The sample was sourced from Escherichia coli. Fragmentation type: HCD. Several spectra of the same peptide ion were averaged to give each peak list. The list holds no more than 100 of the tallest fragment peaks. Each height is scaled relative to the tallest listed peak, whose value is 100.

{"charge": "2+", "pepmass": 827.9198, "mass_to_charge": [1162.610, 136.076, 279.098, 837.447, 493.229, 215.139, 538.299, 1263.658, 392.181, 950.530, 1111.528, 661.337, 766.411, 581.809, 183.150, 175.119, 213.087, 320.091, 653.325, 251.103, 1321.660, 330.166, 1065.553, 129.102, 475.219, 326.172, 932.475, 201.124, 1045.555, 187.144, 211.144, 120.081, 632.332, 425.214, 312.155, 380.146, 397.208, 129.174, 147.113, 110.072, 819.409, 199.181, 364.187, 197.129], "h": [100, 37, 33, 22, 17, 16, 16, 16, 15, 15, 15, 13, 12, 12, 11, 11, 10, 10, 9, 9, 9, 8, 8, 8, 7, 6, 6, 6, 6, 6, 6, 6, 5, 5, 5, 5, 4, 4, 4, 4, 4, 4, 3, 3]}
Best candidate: YDITPDIALDLSYR 99%
Modified residues: none
Calculated mass: 1653.8250 Da
Fragment ions:
* 175.119 = y1
* 425.214 = y3
* 538.299 = y4
* 653.325 = y5
* 766.411 = y6
* 837.447 = y7
* 950.530 = y8
* 1065.553 = y9
* 1162.610 = y10
* 581.809 = y10^2
* 1263.658 = y11
* 632.332 = y11^2
* 279.098 = b2
* 392.181 = b3
* 493.229 = b4
* 475.219 = b4-18
* 251.103 = a2
* 364.187 = a3
* 819.409 = precursor-17^2
* 187.144 = int(IT-28)
* 197.129 = int(IT-18)
* 201.124 = int(LS)
* 213.087 = int(PD)
* 215.139 = int(IT)
* 312.155 = int(DIT-18)
* 326.172 = int(PDI)
* 330.166 = int(DIT)
* 397.208 = int(PDIA)
* 136.076 = immonium Y